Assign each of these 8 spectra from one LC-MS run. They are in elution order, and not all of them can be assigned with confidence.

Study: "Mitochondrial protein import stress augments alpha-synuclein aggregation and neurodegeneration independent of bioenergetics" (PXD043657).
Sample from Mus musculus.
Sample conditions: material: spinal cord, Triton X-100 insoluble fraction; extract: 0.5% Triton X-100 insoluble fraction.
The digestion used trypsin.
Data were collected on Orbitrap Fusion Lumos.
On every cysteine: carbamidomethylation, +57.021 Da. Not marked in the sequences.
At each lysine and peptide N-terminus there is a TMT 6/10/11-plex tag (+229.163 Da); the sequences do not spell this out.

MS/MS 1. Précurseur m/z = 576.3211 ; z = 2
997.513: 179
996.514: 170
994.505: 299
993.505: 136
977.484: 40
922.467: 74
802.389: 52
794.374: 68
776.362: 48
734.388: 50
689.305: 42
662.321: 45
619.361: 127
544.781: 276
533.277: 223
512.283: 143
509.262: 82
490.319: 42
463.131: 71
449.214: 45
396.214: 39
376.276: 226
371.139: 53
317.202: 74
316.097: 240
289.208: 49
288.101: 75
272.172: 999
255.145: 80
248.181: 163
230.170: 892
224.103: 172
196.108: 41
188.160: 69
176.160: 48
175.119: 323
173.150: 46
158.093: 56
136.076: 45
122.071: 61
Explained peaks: tag ion = 230.170; y1 = 376.276; b3 = 533.277; y4 = 619.361; b6 = 776.362; b4 = 662.321; y3 = 490.319
Top candidate: ESSEGGK [70%]

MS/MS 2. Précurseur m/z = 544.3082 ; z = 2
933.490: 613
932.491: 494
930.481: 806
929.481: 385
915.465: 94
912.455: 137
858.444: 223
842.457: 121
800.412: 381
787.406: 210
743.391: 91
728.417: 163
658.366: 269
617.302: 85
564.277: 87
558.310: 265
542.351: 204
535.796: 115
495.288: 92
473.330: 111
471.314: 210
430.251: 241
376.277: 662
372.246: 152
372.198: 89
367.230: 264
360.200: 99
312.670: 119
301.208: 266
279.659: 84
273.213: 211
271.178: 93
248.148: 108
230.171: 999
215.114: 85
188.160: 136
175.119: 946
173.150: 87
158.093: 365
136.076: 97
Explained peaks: tag ion = 230.171; y1 = 175.119; y1-NH3 = 158.093; b1 = 301.208; a1 = 273.213; b3 = 471.314; y8 = 787.406; b4 = 542.351; b6 = 728.417; b2 = 372.246; b7 = 842.457; p-NH3 2+ = 535.796; y3 = 360.200; y6 = 617.302
Top candidate: AAVAGENAR [99%]
Mass error: +3.1 ppm; Taxon: Mus musculus
Probably mixed in: AEQQGGLR, charge 2, m/z 544.31; its peaks: b2 = 430.251; b3 = 558.310; y6 = 658.366; b5 = 743.391; b6 = 800.412

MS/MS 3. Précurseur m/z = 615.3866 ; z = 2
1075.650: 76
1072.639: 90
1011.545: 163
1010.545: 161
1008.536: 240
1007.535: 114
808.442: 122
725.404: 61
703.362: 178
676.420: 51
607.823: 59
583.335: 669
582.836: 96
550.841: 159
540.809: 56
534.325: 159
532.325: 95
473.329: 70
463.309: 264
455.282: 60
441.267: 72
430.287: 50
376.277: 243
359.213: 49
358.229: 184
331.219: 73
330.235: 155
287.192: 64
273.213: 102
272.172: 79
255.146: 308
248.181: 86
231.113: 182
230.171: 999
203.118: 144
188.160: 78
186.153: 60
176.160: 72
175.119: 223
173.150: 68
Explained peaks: tag ion = 230.171; y1 = 376.277; b1 = 287.192; b3 = 455.282; y4 = 676.420
Top candidate: GPAVQATK [90%]
Mass error: +3.4 ppm; Taxon: Mus musculus

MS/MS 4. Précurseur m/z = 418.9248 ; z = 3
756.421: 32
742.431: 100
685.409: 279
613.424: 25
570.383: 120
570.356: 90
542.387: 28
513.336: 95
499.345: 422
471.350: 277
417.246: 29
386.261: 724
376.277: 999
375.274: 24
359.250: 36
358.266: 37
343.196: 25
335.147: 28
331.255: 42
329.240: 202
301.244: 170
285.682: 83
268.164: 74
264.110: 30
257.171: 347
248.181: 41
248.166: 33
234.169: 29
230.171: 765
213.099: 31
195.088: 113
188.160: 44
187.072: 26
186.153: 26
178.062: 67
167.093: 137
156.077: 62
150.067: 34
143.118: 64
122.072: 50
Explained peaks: y1 = 376.277; tag ion = 230.171; b2 = 386.261; b3 = 499.345; y2 2+ = 257.171; b5 = 685.409; a3 = 471.350; b1 = 329.240; a1 = 301.244; internal GH-CO = 167.093; b4 = 570.383; internal GH = 195.088; b6 = 742.431; y2 = 513.336; y3 = 570.356; y3 2+ = 285.682; a2 = 358.266; y1-NH3 = 359.250; y5 = 756.421; a4 = 542.387; internal AD = 187.072; y4 2+ = 343.196
Top candidate: VGIADGHK [99%]
Mass error: +2.2 ppm; Taxon: Mus musculus

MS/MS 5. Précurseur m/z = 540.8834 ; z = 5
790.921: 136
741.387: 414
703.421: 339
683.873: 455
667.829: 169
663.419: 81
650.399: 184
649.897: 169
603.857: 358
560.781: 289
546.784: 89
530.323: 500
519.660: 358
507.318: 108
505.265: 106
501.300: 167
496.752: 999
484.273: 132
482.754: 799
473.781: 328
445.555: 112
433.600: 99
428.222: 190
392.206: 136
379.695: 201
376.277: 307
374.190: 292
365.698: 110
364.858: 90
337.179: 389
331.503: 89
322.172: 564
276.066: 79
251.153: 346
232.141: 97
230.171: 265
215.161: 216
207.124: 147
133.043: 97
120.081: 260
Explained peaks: b6 2+ = 496.752; y7 2+ = 530.323; y9 2+ = 683.873; y10 2+ = 741.387; y8 2+ = 603.857; b2 2+ = 251.153; y4 = 703.421; y6 2+ = 473.781; y1 = 376.277; b7 3+ = 374.190; b7 2+ = 560.781; tag ion = 230.171; imm(F) = 120.081; b4 2+ = 379.695; b5 2+ = 428.222; b9 2+ = 667.829; b2 = 501.300; y11 2+ = 790.921; b2-NH3 = 484.273; b9 3+ = 445.555; imm(C(cam)) = 133.043; b6 3+ = 331.503; internal DC = 276.066
Top candidate: RDPCPHQVDCFLSRPTEK [99%]
Mass error: +4.8 ppm; Taxon: Mus musculus

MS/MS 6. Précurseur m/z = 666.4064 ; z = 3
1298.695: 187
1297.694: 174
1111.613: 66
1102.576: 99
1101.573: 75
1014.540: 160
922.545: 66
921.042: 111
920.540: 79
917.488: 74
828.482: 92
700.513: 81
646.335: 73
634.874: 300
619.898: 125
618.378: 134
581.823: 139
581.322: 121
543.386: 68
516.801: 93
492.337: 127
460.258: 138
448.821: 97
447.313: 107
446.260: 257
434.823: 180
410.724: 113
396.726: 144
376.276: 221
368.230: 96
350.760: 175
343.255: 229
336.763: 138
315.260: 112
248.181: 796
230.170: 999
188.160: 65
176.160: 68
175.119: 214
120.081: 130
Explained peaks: tag ion = 230.170; b1 = 343.255; y1 = 175.119; y12 13C = 1298.695; b2 2+ = 350.760; y12 = 1297.694; y9 = 1014.540; b5 2+ = 492.337; b8 2+ = 619.898; a1 = 315.260; y10 13C = 1102.576; b4 2+ = 448.821; y3-NH3 = 368.230; b2 = 700.513; y10 = 1101.573; y8 = 917.488; y5 = 646.335
Top candidate: LKPVSPGTITCPLR [99%]
Mass error: +3.2 ppm; Taxon: Mus musculus

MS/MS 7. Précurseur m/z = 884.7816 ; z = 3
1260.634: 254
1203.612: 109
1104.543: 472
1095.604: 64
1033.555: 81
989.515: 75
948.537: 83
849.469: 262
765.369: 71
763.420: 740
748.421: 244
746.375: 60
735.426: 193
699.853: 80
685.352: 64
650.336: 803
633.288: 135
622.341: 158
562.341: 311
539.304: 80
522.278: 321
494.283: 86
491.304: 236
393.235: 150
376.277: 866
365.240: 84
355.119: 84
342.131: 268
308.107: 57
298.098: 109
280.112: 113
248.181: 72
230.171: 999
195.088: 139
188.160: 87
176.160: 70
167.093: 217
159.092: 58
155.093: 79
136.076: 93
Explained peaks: tag ion = 230.171; y1 = 376.277; b3 = 650.336; b4 = 763.420; b7 = 1104.543; b2 = 522.278; y3 = 562.341; internal PED = 342.131; y5 = 849.469; b9 = 1260.634; y4 = 748.421; y2 = 491.304; internal GH-CO = 167.093; a4 = 735.426; a3 = 622.341; b1 = 393.235; internal GH = 195.088; internal CF-CO = 280.112; internal HC = 298.098; b8 = 1203.612; imm(Y) = 136.076; a2 = 494.283; internal GHC = 355.119; a1 = 365.240; y6 = 948.537; y7-H2O 2+ = 539.304; b6 = 989.515; y7 = 1095.604; imm(W) = 159.092; internal CF = 308.107
Top candidate: YEQLPEDVGHCFVTWADK [99%]
Mass error: +5.0 ppm

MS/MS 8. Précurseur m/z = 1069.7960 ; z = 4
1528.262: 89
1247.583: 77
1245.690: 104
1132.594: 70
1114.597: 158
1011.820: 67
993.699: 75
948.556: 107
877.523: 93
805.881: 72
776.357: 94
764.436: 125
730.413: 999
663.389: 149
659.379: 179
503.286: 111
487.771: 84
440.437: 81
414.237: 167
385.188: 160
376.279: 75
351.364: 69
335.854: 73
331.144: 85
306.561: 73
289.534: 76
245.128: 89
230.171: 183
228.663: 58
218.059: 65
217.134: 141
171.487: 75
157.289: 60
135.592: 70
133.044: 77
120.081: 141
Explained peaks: b5 = 730.413; tag ion = 230.171; b4 = 659.379; b9-H2O = 1114.597; y4 = 663.389; imm(F) = 120.081; internal PF-CO = 217.134; y5 = 764.436; b2 = 503.286; y7 = 948.556; b10 = 1245.690; y6 = 877.523; internal PF = 245.128; internal GLC = 331.144; imm(C(cam)) = 133.044; y1 = 376.279; b9 = 1132.594; internal CG = 218.059
Top candidate: CLVGAPFASLVATGLCFFGVALFCGCGHEALTGTEK [90%]
Mass error: +3.6 ppm; Taxon: Mus musculus